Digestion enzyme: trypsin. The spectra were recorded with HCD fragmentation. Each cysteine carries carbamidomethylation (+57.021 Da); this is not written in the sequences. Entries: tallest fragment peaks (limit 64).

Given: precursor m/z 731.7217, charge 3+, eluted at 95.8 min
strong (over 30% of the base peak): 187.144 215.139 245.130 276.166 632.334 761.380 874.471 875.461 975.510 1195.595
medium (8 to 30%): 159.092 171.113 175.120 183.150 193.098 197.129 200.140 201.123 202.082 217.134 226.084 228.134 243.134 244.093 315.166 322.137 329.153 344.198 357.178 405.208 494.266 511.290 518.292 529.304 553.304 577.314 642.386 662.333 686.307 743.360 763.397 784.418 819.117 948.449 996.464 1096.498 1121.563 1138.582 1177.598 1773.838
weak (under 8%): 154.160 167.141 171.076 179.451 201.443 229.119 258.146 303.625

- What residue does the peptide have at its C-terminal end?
  Arginine, R.

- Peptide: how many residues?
  Residue count: 19.

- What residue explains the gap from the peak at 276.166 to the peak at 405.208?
  The step is 129.042; glutamate (E) has residue mass 129.043 and matches it.

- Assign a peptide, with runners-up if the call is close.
  - TLSNLIENLGYTIENIETR [confident]

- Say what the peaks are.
  761.380 is y6, 975.510 is y8, 187.144 is a2, 632.334 is y5, 874.471 is y7, 215.139 is b2, 1195.595 is y10, 276.166 is y2, 405.208 is y3, 357.178 is int IEN, 243.134 is int IE, 1138.582 is y9, 529.304 is b5, 1177.598 is y10-H2O, 175.120 is y1, 315.166 is int LSN, 511.290 is b5-H2O, 244.093 is int EN, 200.140 is int NL-CO, 518.292 is y4, 228.134 is int NL, 202.082 is int SN, 642.386 is b6, 201.123 is int LS, 1121.563 is y9-NH3, 743.360 is y6-H2O, 171.113 is int LG, 226.084 is int EN-H2O, 197.129 is b2-H2O

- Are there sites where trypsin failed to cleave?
  There are none.

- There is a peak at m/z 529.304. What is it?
  That's b5 at m/z 529.304, in other words the first 5 residues (TLSNL), charge 1+.